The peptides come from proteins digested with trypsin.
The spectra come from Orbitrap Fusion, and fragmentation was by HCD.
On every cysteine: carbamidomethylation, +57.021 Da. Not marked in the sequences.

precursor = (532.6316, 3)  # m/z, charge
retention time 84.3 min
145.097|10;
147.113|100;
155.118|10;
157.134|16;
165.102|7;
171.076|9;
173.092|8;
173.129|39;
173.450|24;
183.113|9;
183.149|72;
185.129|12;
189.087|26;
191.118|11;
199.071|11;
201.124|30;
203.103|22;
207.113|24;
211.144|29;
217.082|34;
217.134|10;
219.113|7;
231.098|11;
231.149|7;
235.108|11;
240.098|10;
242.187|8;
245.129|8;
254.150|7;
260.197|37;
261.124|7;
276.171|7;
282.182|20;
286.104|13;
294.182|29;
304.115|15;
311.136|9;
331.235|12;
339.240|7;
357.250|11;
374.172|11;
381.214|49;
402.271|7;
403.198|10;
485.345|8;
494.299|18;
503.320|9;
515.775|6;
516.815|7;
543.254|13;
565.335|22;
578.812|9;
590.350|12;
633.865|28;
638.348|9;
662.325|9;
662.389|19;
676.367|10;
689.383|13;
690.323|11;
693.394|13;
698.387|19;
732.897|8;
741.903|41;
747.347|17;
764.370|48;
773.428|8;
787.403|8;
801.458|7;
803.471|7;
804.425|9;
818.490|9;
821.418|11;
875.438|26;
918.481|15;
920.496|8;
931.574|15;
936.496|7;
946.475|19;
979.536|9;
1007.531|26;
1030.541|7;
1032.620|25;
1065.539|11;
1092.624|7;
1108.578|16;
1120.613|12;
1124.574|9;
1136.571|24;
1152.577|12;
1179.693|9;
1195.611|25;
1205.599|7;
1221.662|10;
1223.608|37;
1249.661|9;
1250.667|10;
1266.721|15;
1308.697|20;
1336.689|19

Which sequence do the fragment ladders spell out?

Precursor (3+) at m/z 532.6316: neutral mass 1594.873 Da.

We read the y series from the C-terminus, starting from water plus a proton (19.018):
y1 147.113: +128.095 = K
y2 260.197: +113.084 = L/I
y3 331.235: +71.038 = A
y4 402.271: +71.036 = A
y5 565.335: +163.064 = Y
y6 662.389: +97.054 = P
y7 818.490: +156.101 = R
y8 931.574: +113.084 = L/I
y9 1032.620: +101.046 = T
y10 1179.693: +147.073 = F
y11 1266.721: +87.028 = S
Mass difference, last y ion to MH+: 329.16 = a gap that this step does not resolve

The b series is read from the N-terminus and starts from a proton (1.007):
b2 201.124: +200.117 = a gap, perhaps L/I + S, or T + V
b? 1336.689: +1135.565 = a gap that this step does not resolve
MH+ - H2O - last b ion: 241.18 = a gap, perhaps K + L/I

Across the two ladders, b 201.124 to the complement of y 1266.721: 129.04 = E

These singly charged ions give only part of the sequence: [gap 200.117]ESFTLRPYAALK. Read L as L or I.

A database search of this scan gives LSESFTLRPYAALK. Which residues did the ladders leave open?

200.117 = LS (calculated 200.116)
Whole peptide: calculated 1594.872 Da, measured 1594.873.

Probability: 0.99
Peak identities:
* 147.113 = y1 +K
* 260.197 = y2 +L
* 331.235 = y3 +A
* 402.271 = y4 +A
* 565.335 = y5 +Y
* 662.389 = y6 +P
* 818.490 = y7 +R
* 931.574 = y8 +L
* 1032.620 = y9 +T
* 516.815 = y9++
* 1179.693 = y10 +F
* 590.350 = y10++
* 1266.721 = y11 +S
* 633.865 = y11++
* 698.387 = y12++ +E
* 741.903 = y13++ +S
* 201.124 = b2 +LS
* 1336.689 = b12
* 242.187 = y2-H2O
* 801.458 = y7-NH3
* 689.383 = y12-H2O++
* 732.897 = y13-H2O++
* 183.113 = b2-H2O
* 173.129 = a2
* 1308.697 = a12
* 286.104 = int SES-H2O
* 304.115 = int SES
* 403.198 = int PYAA
Looks chimeric with: EREQFGKPIAFQQAISFK, charge 4, m/z 531.79; its peaks: y2 294.182, y3 381.214, y4 494.299, b4 543.254, b5 690.323, y6 693.394, b6 747.347, b7 875.438